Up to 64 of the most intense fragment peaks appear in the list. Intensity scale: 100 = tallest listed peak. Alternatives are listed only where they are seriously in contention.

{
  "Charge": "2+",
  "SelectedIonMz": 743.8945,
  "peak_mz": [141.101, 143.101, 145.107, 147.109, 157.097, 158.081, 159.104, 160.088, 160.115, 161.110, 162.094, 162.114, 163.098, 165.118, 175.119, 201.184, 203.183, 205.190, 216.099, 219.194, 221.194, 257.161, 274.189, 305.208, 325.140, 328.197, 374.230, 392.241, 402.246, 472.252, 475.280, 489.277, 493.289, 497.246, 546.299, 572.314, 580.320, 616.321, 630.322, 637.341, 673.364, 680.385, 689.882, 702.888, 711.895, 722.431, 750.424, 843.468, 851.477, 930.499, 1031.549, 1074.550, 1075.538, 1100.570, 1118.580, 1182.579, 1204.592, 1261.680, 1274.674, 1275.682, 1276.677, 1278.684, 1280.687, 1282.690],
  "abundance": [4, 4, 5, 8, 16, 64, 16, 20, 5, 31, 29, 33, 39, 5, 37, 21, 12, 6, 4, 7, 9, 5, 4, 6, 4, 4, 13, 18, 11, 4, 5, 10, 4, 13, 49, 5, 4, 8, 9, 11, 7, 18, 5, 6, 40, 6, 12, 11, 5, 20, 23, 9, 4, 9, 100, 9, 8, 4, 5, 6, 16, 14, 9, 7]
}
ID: [+304.2054]-STSGLTM[+15.9949]SQVR, 90%
Calculated mass: 1485.7764 Da
Precursor error: -1.3 ppm
Explained intensity: 27%
Bonds covered: 10 of 10
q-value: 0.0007
From protein: Uncharacterized protein (PHATRDRAFT_34564, B7FV71)
Residues: 54-64
Species: Phaeodactylum tricornutum
Order not shown by the fragments: none
Fragment matches:
* 175.119 = y1
* 257.161 = y2-NH3
* 274.189 = y2
* 392.241 = b1
* 402.246 = y3
* 472.252 = y4-NH3
* 475.280 = b2-H2O
* 489.277 = y4
* 493.289 = b2
* 572.314 = y5-CH4SO
* 580.320 = b3
* 637.341 = b4
* 673.364 = y6-CH4SO
* 711.895 = parent-CH4SO++
* 722.431 = a5
* 750.424 = b5
* 843.468 = y8-CH4SO
* 851.477 = b6
* 930.499 = y9-CH4SO
* 1031.549 = y10-CH4SO

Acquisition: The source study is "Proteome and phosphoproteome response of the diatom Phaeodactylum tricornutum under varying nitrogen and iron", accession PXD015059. The sample comes from Phaeodactylum tricornutum. Recorded for this sample: material: cells. Digested with trypsin. Source instrument: LTQ Orbitrap Velos.